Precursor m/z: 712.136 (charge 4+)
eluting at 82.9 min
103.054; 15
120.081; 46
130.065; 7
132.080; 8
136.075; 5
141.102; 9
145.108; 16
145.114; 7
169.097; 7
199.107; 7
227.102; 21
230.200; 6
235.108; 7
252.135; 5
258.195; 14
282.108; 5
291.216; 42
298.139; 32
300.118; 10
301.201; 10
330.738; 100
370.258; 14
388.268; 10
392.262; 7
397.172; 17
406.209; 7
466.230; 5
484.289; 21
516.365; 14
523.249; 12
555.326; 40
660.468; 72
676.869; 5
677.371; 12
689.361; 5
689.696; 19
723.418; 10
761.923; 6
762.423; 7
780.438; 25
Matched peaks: y3 2+ at 330.74, y3 at 660.47, Imm-F at 120.08, y1 at 291.22, b4 at 555.33, int. PEA at 298.14, b7 at 780.44, b3 at 484.29, int. PE at 227.10, int. PPSD at 397.17, tag ion at 145.11, b1 at 258.20, int. PK[+144.1021] at 370.26, int. PEAPAG at 523.25, int. PSD at 300.12, b6 at 723.42, int. AP-CO at 141.10, int. PE-CO at 199.11, int. AP at 169.10, b7-H2O at 762.42, y11 2+ at 761.92, a1 at 230.20, y9 2+ at 676.87, int. PSD-H2O at 282.11, y16 3+ at 689.36, int. PEAPA at 466.23, int. GPP at 252.14
Candidate: [+144.1021]-IPEAPAGPPSDFGLFLSDDDPK[+144.1021]K[+144.1021] [0.90]
Modified residues: an iTRAQ 4-plex tag on the N-terminus, an iTRAQ 4-plex tag on K22 and an iTRAQ 4-plex tag on K23
Theoretical neutral mass: 2844.4911 Da
Intensity explained: 81%
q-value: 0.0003
Neutral mass: 2844.515 Da

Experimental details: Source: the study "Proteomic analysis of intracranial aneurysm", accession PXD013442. This one is from Homo sapiens. Conditions of this sample: material: brain vessel tissue; groups in itraq mix: control and three intracranial aneurysm subgroups (pooled). Digested with trypsin. The fragmentation method was HCD, and the measurements were made on LTQ Orbitrap.